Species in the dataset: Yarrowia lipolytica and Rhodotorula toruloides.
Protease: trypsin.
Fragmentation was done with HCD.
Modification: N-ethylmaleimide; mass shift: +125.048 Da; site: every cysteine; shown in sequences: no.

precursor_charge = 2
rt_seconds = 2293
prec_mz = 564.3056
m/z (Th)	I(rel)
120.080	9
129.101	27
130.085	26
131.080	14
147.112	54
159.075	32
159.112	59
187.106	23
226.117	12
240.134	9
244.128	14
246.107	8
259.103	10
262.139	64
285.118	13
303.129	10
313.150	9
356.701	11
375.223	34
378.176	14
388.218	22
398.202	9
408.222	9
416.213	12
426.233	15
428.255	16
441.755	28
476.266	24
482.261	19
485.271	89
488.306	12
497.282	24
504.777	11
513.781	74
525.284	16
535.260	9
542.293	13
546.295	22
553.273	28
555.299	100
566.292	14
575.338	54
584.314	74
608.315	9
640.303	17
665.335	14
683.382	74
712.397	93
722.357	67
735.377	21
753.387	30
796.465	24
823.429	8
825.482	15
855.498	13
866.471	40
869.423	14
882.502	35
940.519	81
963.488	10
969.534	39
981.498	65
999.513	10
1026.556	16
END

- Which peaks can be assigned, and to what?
  y1 (147.112), y2 (262.139), y3 (375.223), y4 (488.306), y5 (575.338), y6 (712.397), y6++ (356.701), y7 (825.482), y8 (882.502), y8++ (441.755), y9 (969.534), y9++ (485.271), y10 (1026.556), y10++ (513.781), b2 (159.075), b3 (246.107), b4 (303.129), b5 (416.213), b6 (553.273), b7 (640.303), b8 (753.387), b9 (866.471), b10 (981.498), y1-H2O (129.101), y1-NH3 (130.085), y2-H2O (244.128), y9-H2O++ (476.266), y10-H2O++ (504.777), b4-H2O (285.118), b5-H2O (398.202), b6-H2O (535.260), b8-H2O (735.377), b10-H2O (963.488), a2 (131.080), a5 (388.218), parent-H2O++ (555.299)

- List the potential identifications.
  TGSGLHSILDK [confident]